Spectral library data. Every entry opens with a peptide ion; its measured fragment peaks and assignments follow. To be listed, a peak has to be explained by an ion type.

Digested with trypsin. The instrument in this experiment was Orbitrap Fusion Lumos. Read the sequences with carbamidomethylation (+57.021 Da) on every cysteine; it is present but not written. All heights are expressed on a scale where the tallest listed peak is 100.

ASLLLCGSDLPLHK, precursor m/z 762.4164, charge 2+
{110.071, 11} immonium H
{129.102, 3} y1-H2O
{130.086, 3} y1-NH3
{131.081, 2} a2
{133.043, 3} immonium C(cam)
{147.113, 5} y1
{159.076, 5} b2
{173.128, 2} internal-SL-CO
{199.180, 13} internal-LL-CO
{201.123, 5} internal-SL
{227.175, 12} internal-LL
{244.165, 1} a3
{246.126, 1} internal-LC-CO
{254.149, 100} b3-H2O
{266.161, 13} y2-H2O
{272.160, 41} b3
{274.122, 4} internal-LC
{284.171, 30} y2
{296.196, 4} internal-SLL-H2O
{314.207, 10} internal-SLL
{348.202, 9} internal-PLH
{357.249, 17} a4
{367.234, 10} b4-H2O
{385.244, 33} b4
{397.256, 4} y3
{420.116, 5} internal-CGSD
{427.292, 3} internal-SLLL
{461.289, 2} internal-LPLH
{470.333, 5} a5
{476.297, 7} y4-H2O
{480.316, 4} b5-H2O
{494.308, 79} y4
{498.329, 7} b5
{504.748, 3} y9-H2O++
{607.392, 28} y5
{722.420, 7} y6
{809.449, 11} y7
{848.463, 5} y8-H2O
{866.472, 53} y8
{917.438, 1} b9
{1008.492, 7} y9-H2O
{1009.481, 17} y9-NH3
{1026.502, 99} y9
{1121.577, 6} y10-H2O
{1139.585, 72} y10
{1252.675, 16} y11
{1365.759, 1} y12
Match probability: 0.99

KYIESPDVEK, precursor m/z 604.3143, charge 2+
{101.106, 6} a1
{102.054, 3} immonium E
{129.102, 100} y1-H2O
{130.085, 10} y1-NH3
{136.075, 9} immonium Y
{147.113, 17} y1
{213.085, 7} internal-PD
{258.143, 13} y2-H2O
{274.153, 7} b2-H2O
{275.137, 6} b2-NH3
{276.153, 16} y2
{292.166, 11} b2
{300.118, 4} internal-SPD
{312.153, 7} internal-PDV
{375.224, 16} y3
{377.253, 4} a3
{387.237, 5} b3-H2O
{399.186, 4} internal-SPDV
{405.248, 6} b3
{441.194, 8} internal-PDVE
{534.289, 6} b4
{587.301, 40} y5
{621.323, 3} b5
{674.332, 37} y6
{785.362, 6} y7-H2O
{786.349, 4} y7-NH3
{803.379, 40} y7
{833.410, 12} b7
{916.458, 73} y8
{932.456, 5} b8
{1061.514, 8} b9
{1062.504, 7} y9-NH3
{1079.522, 61} y9
Match probability: 0.99

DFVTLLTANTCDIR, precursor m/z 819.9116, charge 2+
{120.081, 12} immonium F
{158.090, 2} y1-NH3
{175.118, 14} y1
{183.112, 5} internal-VT-H2O
{187.143, 9} internal-TL-CO
{197.128, 8} internal-TL-H2O
{201.122, 10} internal-VT
{215.138, 15} internal-TL
{229.119, 3} internal-DI
{235.107, 42} a2
{263.102, 55} b2
{288.202, 48} y2
{296.195, 5} internal-VTL-H2O
{314.207, 3} internal-VTL
{330.180, 4} internal-FVT-H2O
{348.190, 4} internal-FVT
{362.172, 14} b3
{403.228, 3} y3
{445.207, 37} b4-H2O
{463.219, 18} b4
{558.291, 10} b5-H2O
{563.258, 4} y4
{576.300, 5} b5
{664.313, 5} y5
{761.327, 4} y6-NH3
{778.350, 28} y6
{832.362, 4} y7-NH3
{849.385, 40} y7
{933.405, 6} y8-NH3
{950.434, 100} y8
{1063.517, 78} y9
{1176.615, 16} y10
{1260.626, 5} y11-NH3
{1277.649, 25} y11
{1376.734, 3} y12
Match probability: 0.99

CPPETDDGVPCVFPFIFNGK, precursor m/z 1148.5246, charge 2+
{120.080, 8} immonium F
{129.102, 4} y1-H2O
{133.043, 29} a1
{199.108, 4} internal-PE-CO
{204.134, 15} y2
{217.134, 10} internal-FP-CO
{227.103, 15} internal-PE
{230.095, 37} a2
{245.128, 28} internal-FP
{258.090, 28} b2
{301.152, 8} y3-NH3
{318.175, 22} y3
{324.156, 14} internal-PPE
{328.151, 7} internal-PET
{355.144, 13} b3
{357.158, 35} internal-VPC
{358.210, 20} internal-PFI
{392.197, 7} internal-FPF
{425.206, 8} internal-PPET
{443.177, 10} internal-PETD
{448.220, 12} y4-NH3
{456.188, 7} a4
{465.244, 44} y4
{484.187, 13} b4
{504.224, 26} internal-PCVF
{540.230, 24} internal-PPETD
{558.204, 7} internal-PETDD
{578.332, 18} y5
{615.228, 9} internal-PETDDG
{619.323, 5} internal-PFIFN
{725.394, 7} y6
{748.351, 19} internal-PCVFPF
{805.431, 14} y7-NH3
{822.451, 100} y7
{872.306, 7} b8
{952.488, 5} y8-NH3
{953.360, 16} b9-H2O
{969.519, 34} y8
{1308.658, 10} y11-NH3
{1325.671, 70} y11
Match probability: 0.99